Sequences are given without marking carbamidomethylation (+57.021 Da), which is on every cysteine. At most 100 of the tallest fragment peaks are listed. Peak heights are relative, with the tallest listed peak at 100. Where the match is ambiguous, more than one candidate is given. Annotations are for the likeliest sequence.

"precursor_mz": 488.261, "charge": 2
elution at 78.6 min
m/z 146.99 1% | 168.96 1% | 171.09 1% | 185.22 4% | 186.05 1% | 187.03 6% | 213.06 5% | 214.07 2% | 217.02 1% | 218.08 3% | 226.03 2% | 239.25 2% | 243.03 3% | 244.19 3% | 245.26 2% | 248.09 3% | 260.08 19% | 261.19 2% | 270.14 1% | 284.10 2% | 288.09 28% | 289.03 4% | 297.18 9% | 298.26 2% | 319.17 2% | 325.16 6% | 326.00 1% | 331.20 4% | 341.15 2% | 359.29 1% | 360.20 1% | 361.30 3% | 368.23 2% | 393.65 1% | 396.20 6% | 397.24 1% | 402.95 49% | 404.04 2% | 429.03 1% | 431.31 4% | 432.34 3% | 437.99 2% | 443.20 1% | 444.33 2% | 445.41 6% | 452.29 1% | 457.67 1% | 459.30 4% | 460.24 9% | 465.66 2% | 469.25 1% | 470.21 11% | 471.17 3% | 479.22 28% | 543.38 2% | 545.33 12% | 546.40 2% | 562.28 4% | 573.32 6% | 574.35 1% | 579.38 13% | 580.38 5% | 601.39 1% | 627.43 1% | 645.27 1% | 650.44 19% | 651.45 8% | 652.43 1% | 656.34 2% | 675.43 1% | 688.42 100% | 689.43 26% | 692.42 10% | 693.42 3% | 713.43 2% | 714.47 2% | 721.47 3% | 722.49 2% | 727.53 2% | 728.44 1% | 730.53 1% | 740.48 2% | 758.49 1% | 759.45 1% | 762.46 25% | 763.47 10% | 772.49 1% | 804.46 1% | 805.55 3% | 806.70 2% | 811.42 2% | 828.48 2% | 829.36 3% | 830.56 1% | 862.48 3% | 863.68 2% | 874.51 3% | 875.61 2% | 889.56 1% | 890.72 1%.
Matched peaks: 218.08 y2, 260.08 a2, 288.09 b2, 331.20 y3, 402.95 b3, 404.04 b3 iso1, 479.22 p-H2O²⁺, 573.32 y5, 574.35 y5 iso1, 688.42 y6, 689.43 y6 iso1, 829.36 b7, 874.51 y7, 875.61 y7 iso1
Suggested sequence: TWDELLAK - confident, 99%
Calculated monoisotopic mass: 974.5073 Da
Intensity explained: 48%
Bonds covered: 6 of 7
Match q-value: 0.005
Source protein: Multiple sugar transport system substrate-binding protein (HNR31_001587, A0A7V9Z6D5)
Protein's organism: Thermaerobacillus caldiproteolyticus
Precursor neutral mass: 974.507 Da
Order taken from the database: E4-L5

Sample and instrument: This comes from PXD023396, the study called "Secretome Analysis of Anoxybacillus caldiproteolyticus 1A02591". This sample is of Thermaerobacillus caldiproteolyticus origin. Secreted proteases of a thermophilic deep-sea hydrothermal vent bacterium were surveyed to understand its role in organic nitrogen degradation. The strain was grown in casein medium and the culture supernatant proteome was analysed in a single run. Proteins were subjected to digestion with trypsin. Acquisition: CID on LTQ Orbitrap Elite. Fragment masses are of low resolution, good to about 0.5 m/z.